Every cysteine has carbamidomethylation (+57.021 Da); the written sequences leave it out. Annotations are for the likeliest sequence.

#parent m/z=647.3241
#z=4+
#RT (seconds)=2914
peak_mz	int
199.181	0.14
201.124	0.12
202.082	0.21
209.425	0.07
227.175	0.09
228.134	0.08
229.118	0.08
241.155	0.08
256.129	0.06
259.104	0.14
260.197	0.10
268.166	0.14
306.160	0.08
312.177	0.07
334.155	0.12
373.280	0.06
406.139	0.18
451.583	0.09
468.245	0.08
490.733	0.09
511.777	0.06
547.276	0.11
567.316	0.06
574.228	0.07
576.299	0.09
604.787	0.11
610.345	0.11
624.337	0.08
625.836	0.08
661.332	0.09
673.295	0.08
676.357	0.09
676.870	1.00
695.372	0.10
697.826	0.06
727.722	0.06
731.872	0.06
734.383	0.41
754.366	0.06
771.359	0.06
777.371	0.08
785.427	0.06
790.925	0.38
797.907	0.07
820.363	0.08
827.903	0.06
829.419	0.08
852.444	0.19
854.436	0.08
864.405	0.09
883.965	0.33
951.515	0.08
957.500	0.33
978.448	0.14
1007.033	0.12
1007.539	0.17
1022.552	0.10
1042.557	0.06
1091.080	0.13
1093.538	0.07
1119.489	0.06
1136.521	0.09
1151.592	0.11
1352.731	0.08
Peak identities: {"y2 +IK": 260.197, "y3 +L": 373.280, "y11": 1352.731, "y11++": 676.870, "y11+++": 451.583, "y12++ +D": 734.383, "y13++ +L": 790.925, "y14++ +W": 883.965, "y15++ +F": 957.500, "y16++ +V": 1007.033, "y17++ +A": 1042.557, "y17+++": 695.372, "y18++ +P": 1091.080, "y18+++": 727.722, "b2 +NS": 202.082, "b3 +G": 259.104, "b4 +M[Oxidation]": 406.139, "b6 +PA": 574.228, "b7 +V": 673.295, "b8 +F": 820.363, "internal-LI-CO": 199.181, "internal-LD-CO": 201.124, "internal-LI": 227.175, "internal-LD": 229.118, "internal-PAV": 268.166, "internal-FW-CO": 306.160, "internal-FW": 334.155, "y16++ 13C": 1007.539}
Top hit: NSGM[Oxidation]PAVFWLDPYRPHEAELIK
Certainty: very high
Competing matches: none close
PTMs: oxidation on M4; Precursor error: -2.5 ppm; Backbone bonds with an ion: 12 of 21; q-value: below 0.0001; Source protein: Isocitrate dehydrogenase [NADP] (icd2, Q0JZW1); Neutral mass: 2585.267 Da

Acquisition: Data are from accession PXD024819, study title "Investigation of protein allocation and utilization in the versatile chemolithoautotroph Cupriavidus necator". Organism(s): Cupriavidus necator H16. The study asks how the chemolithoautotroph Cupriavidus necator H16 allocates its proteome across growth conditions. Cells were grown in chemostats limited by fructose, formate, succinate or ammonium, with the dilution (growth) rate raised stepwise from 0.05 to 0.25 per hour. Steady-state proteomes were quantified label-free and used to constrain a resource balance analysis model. Peptides were produced with trypsin as the protease. Fragmentation by HCD; spectra measured on Q Exactive HF.